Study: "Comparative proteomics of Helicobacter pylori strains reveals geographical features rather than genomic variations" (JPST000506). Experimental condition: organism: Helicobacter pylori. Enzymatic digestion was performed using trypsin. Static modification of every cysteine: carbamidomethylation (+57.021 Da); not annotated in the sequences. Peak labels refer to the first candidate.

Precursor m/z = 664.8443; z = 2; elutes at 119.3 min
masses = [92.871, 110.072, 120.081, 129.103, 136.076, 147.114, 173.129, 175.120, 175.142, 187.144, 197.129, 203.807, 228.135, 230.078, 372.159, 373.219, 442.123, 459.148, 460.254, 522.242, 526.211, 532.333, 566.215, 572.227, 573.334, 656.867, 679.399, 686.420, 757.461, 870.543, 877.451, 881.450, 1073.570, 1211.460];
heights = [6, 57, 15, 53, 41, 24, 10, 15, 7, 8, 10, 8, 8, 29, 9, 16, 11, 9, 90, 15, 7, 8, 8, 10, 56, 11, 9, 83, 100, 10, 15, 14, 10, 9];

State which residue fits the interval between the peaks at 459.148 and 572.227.
Measured gap 113.079 versus residue mass 113.084: a match to leucine or isoleucine (L/I).

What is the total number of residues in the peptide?
Residues: 12.

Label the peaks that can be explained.
175.12 y1
373.22 y3
460.25 y4
573.33 y5
686.42 y6
757.46 y7
870.54 y8
230.08 b2
459.15 b4
572.23 b5
442.12 b4-NH3
228.14 NL internal

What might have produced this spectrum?
DNDNLALISPTR
Reliability: near certain, 99%

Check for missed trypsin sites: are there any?
Missed sites: 0.

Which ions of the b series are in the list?
b2, b4 and b5.

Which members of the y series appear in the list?
y1, y3, y4, y5, y6, y7 and y8.